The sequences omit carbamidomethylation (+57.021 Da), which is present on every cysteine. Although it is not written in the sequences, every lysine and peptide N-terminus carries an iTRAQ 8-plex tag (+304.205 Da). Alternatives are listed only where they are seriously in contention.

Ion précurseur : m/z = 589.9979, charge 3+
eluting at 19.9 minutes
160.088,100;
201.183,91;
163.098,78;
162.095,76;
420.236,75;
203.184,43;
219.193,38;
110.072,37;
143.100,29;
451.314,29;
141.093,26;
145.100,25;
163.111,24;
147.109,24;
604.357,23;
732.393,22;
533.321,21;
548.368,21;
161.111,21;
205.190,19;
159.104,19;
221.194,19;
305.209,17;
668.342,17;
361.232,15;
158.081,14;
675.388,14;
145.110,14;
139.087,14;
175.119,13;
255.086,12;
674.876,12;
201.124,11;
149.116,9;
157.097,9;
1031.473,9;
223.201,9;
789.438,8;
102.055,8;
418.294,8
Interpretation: DIAANEENRK 0.99
Modified residues: only the fixed ones; Formula: C60[13C]14H126N22[15N]2O25; Theoretical neutral mass: 1766.9736 Da; Matched intensity: 21%; Cleavages seen: 7 of 9; Protein: Adapter SH3BGRL (SH3BGRL, O75368); Position in protein: 38-47
Identified fragments:
160.088,100 (?);
201.183,91 (?);
163.098,78 (?);
162.095,76 (?);
420.236,75 (b1);
203.184,43 (?);
219.193,38 (?);
110.072,37 (?);
143.100,29 (?);
451.314,29 (y1);
141.093,26 (?);
145.100,25 (?);
163.111,24 (?);
147.109,24 (?);
604.357,23 (b3);
732.393,22 (?);
533.321,21 (b2);
548.368,21 (?);
161.111,21 (?);
205.190,19 (?);
159.104,19 (?);
221.194,19 (?);
305.209,17 (tag ion);
668.342,17 (?);
361.232,15 (y3²⁺);
158.081,14 (?);
675.388,14 (b4);
145.110,14 (?);
139.087,14 (?);
175.119,13 (?);
255.086,12 (?);
674.876,12 (y9²⁺);
201.124,11 (?);
149.116,9 (?);
157.097,9 (?);
1031.473,9 (?);
223.201,9 (?);
789.438,8 (b5);
102.055,8 (E immonium);
418.294,8 (?)

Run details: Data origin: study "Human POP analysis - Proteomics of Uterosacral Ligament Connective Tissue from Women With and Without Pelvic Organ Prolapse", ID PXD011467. Derived from Homo sapiens. The study looks for proteins that differ in uterosacral ligament connective tissue between women with pelvic organ prolapse and control women. Tissue from four prolapse patients and four controls was labelled with iTRAQ, and the labelled samples were pooled and analysed together; candidates were checked by western blot. Sample details: material: uterosacral ligament connective tissue. Cleavage enzyme: trypsin. These spectra were measured on Q Exactive.